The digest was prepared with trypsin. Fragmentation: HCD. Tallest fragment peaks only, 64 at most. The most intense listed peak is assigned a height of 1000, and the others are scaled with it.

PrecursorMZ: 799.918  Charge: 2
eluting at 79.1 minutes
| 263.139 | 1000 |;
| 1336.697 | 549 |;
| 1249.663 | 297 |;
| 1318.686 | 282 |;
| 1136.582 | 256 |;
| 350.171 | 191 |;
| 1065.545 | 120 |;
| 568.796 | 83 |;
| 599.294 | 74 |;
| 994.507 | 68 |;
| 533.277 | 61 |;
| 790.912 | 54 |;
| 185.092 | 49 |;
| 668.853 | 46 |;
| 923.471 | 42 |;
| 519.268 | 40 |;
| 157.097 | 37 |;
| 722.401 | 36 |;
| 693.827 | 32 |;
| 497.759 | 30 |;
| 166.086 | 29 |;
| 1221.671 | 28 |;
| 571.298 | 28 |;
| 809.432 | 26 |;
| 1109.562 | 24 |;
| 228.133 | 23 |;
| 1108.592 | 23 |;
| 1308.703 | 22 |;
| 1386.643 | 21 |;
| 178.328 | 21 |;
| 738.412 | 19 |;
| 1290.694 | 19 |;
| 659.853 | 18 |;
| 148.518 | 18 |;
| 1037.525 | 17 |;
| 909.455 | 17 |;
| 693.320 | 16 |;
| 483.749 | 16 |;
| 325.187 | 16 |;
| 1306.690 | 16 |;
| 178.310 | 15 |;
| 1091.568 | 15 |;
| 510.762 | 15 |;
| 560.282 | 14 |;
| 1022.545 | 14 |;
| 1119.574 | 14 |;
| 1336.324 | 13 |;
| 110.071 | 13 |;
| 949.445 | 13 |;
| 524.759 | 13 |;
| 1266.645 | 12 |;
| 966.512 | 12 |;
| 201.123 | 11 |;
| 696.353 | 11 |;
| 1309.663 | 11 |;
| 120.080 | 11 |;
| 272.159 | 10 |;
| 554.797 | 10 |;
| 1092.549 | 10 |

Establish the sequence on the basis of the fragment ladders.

The precursor ion at m/z 799.918 carries charge 2+, so its neutral mass is 1597.821 Da.

y-ion ladder, read starting at the C-terminus, from H2O plus a proton (19.018):
y1 166.086: +147.068 = F
y2 263.139: +97.053 = P
y3 350.171: +87.032 = S
Delta (MH+ - last y): 1248.66 = a gap, left open

Stepping through the b ions from the N-terminus, beginning from a proton (1.007):
b2 228.133: +227.126 = maybe A + R, or L/I + N, or Q + V; order not shown
b 599.294: +371.161 = a gap, left open
b 696.353: +97.059 = P
b 809.432: +113.079 = L/I
b 923.471: +114.039 = N
b 994.507: +71.036 = A
b 1065.545: +71.038 = A
b 1136.582: +71.037 = A
b 1249.663: +113.081 = L/I
b 1336.697: +87.034 = S
Last b ion to MH+ minus water: 244.12 = maybe F + P, or L/I + M; order not shown

What the steps support is [227.126 Da][371.161 Da]PLNAAALSPF; they leave the rest open. L = Leu or Ile.

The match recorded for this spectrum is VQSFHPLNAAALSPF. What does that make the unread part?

The gap of 227.126 is VQ, calculated 227.127.
The gap of 371.161 is SFH, calculated 371.159.
Peptide mass: 1597.825 Da (calculated).

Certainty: 0.99
Fragment assignments:
- imm. H, 110.07
- imm. F, 120.08
- int. SP-CO, 157.10
- y1, 166.09
- int. SP, 185.09
- int. LS, 201.12
- b2, 228.13
- y2, 263.14
- int. ALS, 272.16
- int. PLN, 325.19
- y3, 350.17
- b9++, 497.76
- b10-NH3++, 524.76
- b10++, 533.28
- b11-NH3++, 560.28
- b11++, 568.80
- a5, 571.30
- b5, 599.29
- b13-H2O++, 659.85
- b13++, 668.85
- b6, 696.35
- prec-H2O++, 790.91
- b7, 809.43
- b8, 923.47
- a9, 966.51
- b9, 994.51
- b10, 1065.55
- a11, 1108.59
- b11, 1136.58
- a12, 1221.67
- b12, 1249.66
- a13, 1308.70
- b13-H2O, 1318.69
- b13, 1336.70